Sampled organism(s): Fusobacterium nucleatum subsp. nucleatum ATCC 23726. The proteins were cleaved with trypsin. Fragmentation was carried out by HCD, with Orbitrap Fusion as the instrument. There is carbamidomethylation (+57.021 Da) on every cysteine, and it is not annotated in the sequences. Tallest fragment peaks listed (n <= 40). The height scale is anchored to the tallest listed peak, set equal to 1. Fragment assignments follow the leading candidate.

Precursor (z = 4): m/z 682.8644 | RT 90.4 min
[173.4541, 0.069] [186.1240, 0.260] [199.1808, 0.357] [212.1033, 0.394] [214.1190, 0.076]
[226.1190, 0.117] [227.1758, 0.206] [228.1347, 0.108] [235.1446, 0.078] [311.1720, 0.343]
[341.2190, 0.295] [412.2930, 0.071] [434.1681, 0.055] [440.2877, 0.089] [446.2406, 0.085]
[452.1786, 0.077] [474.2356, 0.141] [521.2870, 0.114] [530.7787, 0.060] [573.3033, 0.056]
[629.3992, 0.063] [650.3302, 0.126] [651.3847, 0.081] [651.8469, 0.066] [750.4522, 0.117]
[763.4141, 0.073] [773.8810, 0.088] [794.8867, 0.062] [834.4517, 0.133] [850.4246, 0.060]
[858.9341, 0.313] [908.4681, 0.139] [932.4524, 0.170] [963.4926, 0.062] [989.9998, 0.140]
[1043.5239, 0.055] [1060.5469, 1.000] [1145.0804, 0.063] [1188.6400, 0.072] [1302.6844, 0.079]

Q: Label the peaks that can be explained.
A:
y4 521.2870
y5 +E 650.3302
y6 +I 763.4141
y7 +A 834.4517
y8 +E 963.4926
y9 +P 1060.5469
y9++ 530.7787
y10 +K 1188.6400
y11 +N 1302.6844
y11++ 651.8469
y13++ +ED 773.8810
y15++ +GI 858.9341
y16++ +V 908.4681
y17++ +Y 989.9998
y20++ +PNV 1145.0804
b2 +IL 227.1758
b3 +N 341.2190
b4 +V 440.2877
b6 +PN 651.3847
b7 +V 750.4522
y9-NH3 1043.5239
y15-NH3++ 850.4246
a2 199.1808
a4 412.2930
int NV-CO 186.1240
int PN 212.1033
int NV 214.1190
int LN 228.1347
int NVP 311.1720
int PNVY 474.2356
int PNVYV 573.3033

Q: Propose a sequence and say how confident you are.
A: {"ILNVPNVYVGIEDNKPEAIESMRK": "99%"}

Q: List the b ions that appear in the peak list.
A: b2, b3, b4, b6 and b7.

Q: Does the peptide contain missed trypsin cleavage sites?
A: Number missed: 1, directly after R23.

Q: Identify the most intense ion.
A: m/z 1060.5469: y9, the last 9 residues (PEAIESMRK), charge 1+.